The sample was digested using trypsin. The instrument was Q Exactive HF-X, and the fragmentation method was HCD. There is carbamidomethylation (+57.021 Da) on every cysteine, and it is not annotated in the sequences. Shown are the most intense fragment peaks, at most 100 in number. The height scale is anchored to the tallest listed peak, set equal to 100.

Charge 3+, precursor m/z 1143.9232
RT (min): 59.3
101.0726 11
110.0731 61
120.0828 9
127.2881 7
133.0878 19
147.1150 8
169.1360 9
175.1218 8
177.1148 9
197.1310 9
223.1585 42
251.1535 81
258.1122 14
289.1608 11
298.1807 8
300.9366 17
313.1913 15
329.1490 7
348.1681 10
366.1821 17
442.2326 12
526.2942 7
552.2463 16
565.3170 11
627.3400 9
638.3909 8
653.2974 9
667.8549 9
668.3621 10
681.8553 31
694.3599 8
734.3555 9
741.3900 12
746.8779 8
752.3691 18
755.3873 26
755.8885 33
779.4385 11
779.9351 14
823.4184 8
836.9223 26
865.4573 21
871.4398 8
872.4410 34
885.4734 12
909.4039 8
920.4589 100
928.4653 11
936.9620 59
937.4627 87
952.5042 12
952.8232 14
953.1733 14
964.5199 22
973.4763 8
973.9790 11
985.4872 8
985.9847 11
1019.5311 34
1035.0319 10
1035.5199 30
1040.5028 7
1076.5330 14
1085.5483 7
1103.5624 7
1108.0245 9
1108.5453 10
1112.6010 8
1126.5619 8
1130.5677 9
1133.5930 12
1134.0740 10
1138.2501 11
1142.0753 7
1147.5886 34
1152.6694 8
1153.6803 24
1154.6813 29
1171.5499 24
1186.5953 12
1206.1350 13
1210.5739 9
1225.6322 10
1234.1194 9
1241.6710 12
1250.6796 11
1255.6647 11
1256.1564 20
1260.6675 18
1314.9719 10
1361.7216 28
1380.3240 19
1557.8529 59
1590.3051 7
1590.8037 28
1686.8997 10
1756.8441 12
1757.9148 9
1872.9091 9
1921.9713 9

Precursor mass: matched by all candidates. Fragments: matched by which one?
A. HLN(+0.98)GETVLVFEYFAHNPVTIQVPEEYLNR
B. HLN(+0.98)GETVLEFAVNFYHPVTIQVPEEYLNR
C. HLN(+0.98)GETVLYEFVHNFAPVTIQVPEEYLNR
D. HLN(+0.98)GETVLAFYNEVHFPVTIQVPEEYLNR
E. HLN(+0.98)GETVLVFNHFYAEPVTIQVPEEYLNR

Answer: E
Ion matches (b and y): 23 for A, 22 for B, 22 for C, 23 for D and 30 for E.

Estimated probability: 99%
Annotated peaks: 101.0726 immonium Q, 110.0731 immonium H, 120.0828 immonium F, 169.1360 int(PV-CO), 175.1218 y1, 197.1310 int(PV), 223.1585 a2, 251.1535 b2, 289.1608 y2, 298.1807 int(PVT), 348.1681 b3-H2O, 366.1821 b3, 552.2463 b5, 565.3170 y4, 638.3909 int(PVTIQV), 653.2974 b6, 681.8553 b12 2+, 694.3599 y5, 734.3555 b7-H2O, 746.8779 b13-NH3 2+, 752.3691 b7, 755.3873 b13 2+, 755.8885 b13 2+ M+1, 779.4385 y13 2+, 779.9351 y13 2+ M+1, 836.9223 b14 2+, 865.4573 b8, 872.4410 b15 2+, 920.4589 y7, 936.9620 b16 2+, 937.4627 b16 2+ M+1, 964.5199 b9, 985.4872 b17 2+, 985.9847 b17 2+ M+1, 1019.5311 y8, 1035.0319 b18 2+, 1076.5330 b19-H2O 2+, 1085.5483 b19 2+, 1130.5677 y9-NH3, 1133.5930 b20-NH3 2+, 1138.2501 precursor-NH3 3+, 1142.0753 b20 2+, 1147.5886 y9, 1206.1350 b21 2+, 1225.6322 b11, 1255.6647 b22 2+, 1256.1564 b22 2+ M+1, 1260.6675 y10, 1361.7216 y11, 1557.8529 y13, 1590.3051 y27 2+, 1686.8997 y14, 1757.9148 y15, 1872.9091 b16